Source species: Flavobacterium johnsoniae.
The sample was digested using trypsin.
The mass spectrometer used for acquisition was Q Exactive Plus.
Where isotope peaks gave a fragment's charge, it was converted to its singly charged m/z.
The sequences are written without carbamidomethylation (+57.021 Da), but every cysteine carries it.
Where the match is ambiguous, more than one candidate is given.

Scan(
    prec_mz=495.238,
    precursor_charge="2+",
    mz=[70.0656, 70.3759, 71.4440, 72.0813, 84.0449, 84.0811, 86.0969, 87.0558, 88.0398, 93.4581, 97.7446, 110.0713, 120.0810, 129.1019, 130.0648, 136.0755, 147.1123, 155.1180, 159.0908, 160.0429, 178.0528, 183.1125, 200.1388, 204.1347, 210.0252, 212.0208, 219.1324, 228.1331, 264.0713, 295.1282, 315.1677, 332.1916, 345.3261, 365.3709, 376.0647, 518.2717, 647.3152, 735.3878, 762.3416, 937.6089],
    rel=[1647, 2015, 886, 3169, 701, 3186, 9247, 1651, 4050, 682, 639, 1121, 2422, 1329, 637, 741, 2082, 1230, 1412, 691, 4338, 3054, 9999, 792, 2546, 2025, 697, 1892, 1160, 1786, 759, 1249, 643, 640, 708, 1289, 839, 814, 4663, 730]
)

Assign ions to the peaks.
- a2, 200.1388
- immonium L/I, 86.0969
- y6, 762.3416
- immonium D, 88.0398
- immonium K-NH3, 84.0811
- y1, 147.1123
- b2, 228.1331
- a1, 87.0558
- immonium W, 159.0908
- y1-H2O, 129.1019
- y4, 518.2717
- y3, 332.1916
- y5, 647.3152
- y2, 204.1347
- a3, 315.1677
- immonium E-H2O, 84.0449

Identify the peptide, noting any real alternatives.
#1 NLDEWQGK 99%